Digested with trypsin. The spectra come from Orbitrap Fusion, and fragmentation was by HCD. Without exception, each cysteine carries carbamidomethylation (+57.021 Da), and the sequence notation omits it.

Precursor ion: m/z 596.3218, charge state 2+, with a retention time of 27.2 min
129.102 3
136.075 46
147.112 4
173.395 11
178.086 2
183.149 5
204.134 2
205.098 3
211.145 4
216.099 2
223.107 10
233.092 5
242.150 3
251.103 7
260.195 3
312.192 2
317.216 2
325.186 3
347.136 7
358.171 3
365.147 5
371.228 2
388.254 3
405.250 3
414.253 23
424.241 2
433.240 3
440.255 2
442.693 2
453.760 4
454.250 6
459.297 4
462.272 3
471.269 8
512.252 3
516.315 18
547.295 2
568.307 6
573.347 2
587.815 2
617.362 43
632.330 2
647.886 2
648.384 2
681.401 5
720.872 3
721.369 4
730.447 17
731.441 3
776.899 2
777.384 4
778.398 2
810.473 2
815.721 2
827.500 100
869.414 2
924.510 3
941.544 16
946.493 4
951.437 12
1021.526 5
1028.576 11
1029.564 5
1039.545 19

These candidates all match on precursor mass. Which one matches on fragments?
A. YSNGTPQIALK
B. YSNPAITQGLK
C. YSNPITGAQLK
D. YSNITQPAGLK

Answer: C, YSNPITGAQLK. Matched ions (b and y): 9 for A, 11 for B, 13 for C and 11 for D.

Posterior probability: 0.99
Labelled peaks: 147.112 [y1], 260.195 [y2], 388.254 [y3], 459.297 [y4], 516.315 [y5], 617.362 [y6], 730.447 [y7], 827.500 [y8], 414.253 [y8²⁺], 941.544 [y9], 1028.576 [y10], 251.103 [b2], 365.147 [b3], 129.102 [y1-H2O], 371.228 [y3-NH3], 810.473 [y8-NH3], 405.250 [y8-H2O²⁺], 924.510 [y9-NH3], 462.272 [y9-H2O²⁺], 233.092 [b2-H2O], 347.136 [b3-H2O], 223.107 [a2], 587.815 [p-NH3²⁺], 183.149 [int(PI-CO)], 211.145 [int(PI)], 242.150 [int(QL)], 312.192 [int(PIT)], 325.186 [int(NPI)], 358.171 [int(TGAQ)], 568.307 [int(PITGAQ)], 136.075 [imm Y]